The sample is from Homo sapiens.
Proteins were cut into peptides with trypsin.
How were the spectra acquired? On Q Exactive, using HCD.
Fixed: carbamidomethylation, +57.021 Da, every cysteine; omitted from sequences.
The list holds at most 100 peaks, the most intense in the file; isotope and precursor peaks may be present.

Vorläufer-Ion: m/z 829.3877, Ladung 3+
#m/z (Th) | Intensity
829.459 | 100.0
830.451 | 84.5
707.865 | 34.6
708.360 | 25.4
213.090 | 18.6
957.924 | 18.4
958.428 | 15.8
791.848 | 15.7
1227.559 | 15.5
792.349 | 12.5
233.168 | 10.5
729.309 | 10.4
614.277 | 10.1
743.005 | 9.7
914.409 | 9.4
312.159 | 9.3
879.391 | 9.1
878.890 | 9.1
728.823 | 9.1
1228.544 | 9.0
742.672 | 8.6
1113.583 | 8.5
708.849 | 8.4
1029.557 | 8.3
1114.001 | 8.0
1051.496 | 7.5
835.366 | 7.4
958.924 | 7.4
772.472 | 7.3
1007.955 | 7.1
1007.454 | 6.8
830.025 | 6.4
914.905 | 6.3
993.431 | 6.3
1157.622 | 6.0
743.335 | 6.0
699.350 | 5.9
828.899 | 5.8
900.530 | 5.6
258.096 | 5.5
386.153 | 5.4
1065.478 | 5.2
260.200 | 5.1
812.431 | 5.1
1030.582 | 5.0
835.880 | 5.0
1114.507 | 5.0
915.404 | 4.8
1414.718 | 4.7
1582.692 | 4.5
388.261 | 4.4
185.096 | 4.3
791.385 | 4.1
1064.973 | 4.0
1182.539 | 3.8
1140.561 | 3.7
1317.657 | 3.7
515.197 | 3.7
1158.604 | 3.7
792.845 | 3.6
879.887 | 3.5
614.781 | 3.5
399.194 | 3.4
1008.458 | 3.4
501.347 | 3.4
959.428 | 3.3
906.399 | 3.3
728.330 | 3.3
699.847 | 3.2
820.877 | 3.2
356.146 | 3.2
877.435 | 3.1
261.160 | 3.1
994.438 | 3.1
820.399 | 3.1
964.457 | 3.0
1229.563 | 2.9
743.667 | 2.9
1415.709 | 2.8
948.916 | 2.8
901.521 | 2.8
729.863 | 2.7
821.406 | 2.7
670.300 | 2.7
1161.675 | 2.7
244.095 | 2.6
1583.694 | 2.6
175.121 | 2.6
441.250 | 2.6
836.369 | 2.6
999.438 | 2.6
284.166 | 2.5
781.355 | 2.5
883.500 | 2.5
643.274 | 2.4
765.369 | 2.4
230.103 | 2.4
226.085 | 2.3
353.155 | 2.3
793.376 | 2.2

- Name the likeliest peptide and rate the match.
  FLPDVSASSPEEPHSDSEGAGSGAR, very high, 99%

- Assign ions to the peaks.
  175.121 = y1; 233.168 = a2; 261.160 = b2; 312.159 = int PDV; 399.194 = int PDVS; 614.277 = y13²⁺; 614.781 = y13²⁺ iso1; 670.300 = y14-NH3²⁺; 791.385 = y9; 791.848 = y16²⁺; 792.349 = y16²⁺ iso1; 792.845 = y16²⁺ iso2; 835.366 = y17²⁺; 878.890 = y18²⁺; 879.391 = y18²⁺ iso1; 879.887 = y18²⁺ iso2; 906.399 = y10; 914.409 = y19²⁺; 914.905 = y19²⁺ iso1; 915.404 = y19²⁺ iso2; 948.916 = y20-H2O²⁺; 957.924 = y20²⁺; 958.428 = y20²⁺ iso1; 958.924 = y20²⁺ iso2; 959.428 = y20²⁺ iso3; 993.431 = y11; 994.438 = y11 iso1; 1007.454 = y21²⁺; 1007.955 = y21²⁺ iso1; 1008.458 = y21²⁺ iso2; 1064.973 = y22²⁺; 1065.478 = y22²⁺ iso1; 1227.559 = y13; 1582.692 = y16; 1583.694 = y16 iso1